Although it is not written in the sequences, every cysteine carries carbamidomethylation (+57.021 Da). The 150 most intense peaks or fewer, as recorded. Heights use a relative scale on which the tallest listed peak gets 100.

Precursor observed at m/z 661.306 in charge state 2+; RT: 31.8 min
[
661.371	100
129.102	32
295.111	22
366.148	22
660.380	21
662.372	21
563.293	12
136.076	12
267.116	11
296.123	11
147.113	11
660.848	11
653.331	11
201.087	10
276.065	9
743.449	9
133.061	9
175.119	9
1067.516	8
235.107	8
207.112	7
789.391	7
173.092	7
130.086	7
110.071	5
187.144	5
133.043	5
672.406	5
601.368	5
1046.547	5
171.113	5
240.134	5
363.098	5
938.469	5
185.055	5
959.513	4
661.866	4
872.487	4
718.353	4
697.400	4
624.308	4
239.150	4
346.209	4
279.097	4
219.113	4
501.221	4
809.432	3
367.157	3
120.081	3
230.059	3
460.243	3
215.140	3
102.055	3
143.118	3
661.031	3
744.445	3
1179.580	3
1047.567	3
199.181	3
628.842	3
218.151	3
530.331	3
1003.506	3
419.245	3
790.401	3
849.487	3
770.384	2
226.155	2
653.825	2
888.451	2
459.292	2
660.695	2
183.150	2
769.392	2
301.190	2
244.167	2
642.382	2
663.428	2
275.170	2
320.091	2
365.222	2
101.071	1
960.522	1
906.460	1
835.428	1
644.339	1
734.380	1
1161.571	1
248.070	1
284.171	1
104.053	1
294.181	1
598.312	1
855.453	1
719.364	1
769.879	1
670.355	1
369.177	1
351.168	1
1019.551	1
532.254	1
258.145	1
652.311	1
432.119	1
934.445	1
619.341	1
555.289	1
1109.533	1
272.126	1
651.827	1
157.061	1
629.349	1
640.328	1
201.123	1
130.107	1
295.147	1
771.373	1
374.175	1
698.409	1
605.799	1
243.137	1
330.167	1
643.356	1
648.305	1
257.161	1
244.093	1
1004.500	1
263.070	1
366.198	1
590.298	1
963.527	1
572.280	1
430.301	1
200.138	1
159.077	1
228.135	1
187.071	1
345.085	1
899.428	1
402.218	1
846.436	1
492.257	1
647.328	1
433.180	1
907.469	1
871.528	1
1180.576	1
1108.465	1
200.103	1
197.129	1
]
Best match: CDSSEAAAALAQK
Estimated confidence: confident, 99%
Modifications: only the fixed ones; Calculated monoisotopic mass: 1320.5980 Da; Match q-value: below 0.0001; Source protein: La-related protein 7 (A0A7M7Q8C8); Residues: 565-577; Observed mass: 1320.597 Da
Annotated peaks:
129.102  y1-H2O
147.113  y1
276.065  b2
743.449  y8
130.086  y1-NH3
133.043  a1
672.406  y7
601.368  y6
1046.547  y11
363.098  b3
959.513  y10
872.487  y9
346.209  y3
102.055  immonium E
744.445  y8 isotope
530.331  y5
459.292  y4
301.190  y6++
275.170  y2
101.071  immonium Q
960.522  y10 isotope
1161.571  y12
248.070  a2
855.453  y9-NH3
258.145  y2-NH3
432.119  b4-H2O
272.126  internal EAA
130.107  y1-H2O isotope
257.161  y2-H2O
572.280  y12-H2O++
345.085  b3-H2O

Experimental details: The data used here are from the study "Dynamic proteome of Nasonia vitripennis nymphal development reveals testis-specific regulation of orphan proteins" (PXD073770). Source species: Nasonia vitripennis. Protease used: trypsin. Acquisition instrument: Q Exactive HF.